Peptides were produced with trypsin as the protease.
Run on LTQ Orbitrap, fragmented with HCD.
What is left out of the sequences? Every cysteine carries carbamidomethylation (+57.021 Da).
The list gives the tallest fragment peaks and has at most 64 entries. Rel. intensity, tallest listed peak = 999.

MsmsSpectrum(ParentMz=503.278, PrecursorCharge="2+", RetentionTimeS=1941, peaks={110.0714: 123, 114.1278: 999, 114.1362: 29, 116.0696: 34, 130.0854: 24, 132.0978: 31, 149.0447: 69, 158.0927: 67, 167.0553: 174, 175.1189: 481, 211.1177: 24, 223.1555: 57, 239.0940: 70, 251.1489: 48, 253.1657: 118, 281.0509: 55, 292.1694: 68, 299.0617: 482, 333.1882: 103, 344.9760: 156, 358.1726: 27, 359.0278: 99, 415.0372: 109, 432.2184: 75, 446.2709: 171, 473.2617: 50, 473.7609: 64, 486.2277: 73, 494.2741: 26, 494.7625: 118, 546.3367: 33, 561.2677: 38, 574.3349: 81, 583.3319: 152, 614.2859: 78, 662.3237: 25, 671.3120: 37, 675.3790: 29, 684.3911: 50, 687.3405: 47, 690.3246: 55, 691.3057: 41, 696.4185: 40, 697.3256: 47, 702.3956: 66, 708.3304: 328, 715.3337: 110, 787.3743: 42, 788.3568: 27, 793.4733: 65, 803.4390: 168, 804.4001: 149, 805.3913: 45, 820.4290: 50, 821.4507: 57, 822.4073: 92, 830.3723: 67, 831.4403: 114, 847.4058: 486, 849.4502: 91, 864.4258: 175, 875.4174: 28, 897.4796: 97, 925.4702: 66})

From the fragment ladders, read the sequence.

The precursor has m/z 503.278 and charge 2+, which gives a neutral mass of 1004.541 Da.

From a start of water plus a proton (19.018), the y ions read from the C-terminal end:
y1 175.1189: +156.1011 = R
y3 432.2184: +257.0995 = a gap (could be A + W, or C(+57.02) + P, or E + Q, in either order)
y4 561.2677: +129.0493 = E
y5 708.3304: +147.0627 = F
y6 864.4258: +156.0954 = R
Beyond the last y ion, up to the whole peptide (MH+): 141.12 = L/I with the terminal +28.03

b series read N-terminus first; origin at a proton (1.007):
b 574.3349: +573.3276 = a gap that this step does not resolve
b 702.3956: +128.0607 = Q
b 831.4403: +129.0447 = E
Delta mass, final b ion to full peptide (MH+ minus water): 156.10 = R

Calculated mass 1004.540 Da; matched peptide [Dimethyl]-LRFEQER. Note that the steps do not separate L from I.

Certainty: probable, 90%
Peak assignments:
* 175.1189 = y1 +R
* 432.2184 = y3 +QE
* 561.2677 = y4 +E
* 708.3304 = y5 +F
* 864.4258 = y6 +R
* 574.3349 = b4
* 702.3956 = b5 +Q
* 831.4403 = b6 +E
* 158.0927 = y1-17
* 690.3246 = y5-18
* 691.3057 = y5-17
* 847.4058 = y6-17
* 684.3911 = b5-18
* 114.1278 = a1
* 546.3367 = a4
* 803.4390 = a6
* 494.2741 = precursor-18^2+
* 494.7625 = precursor-17^2+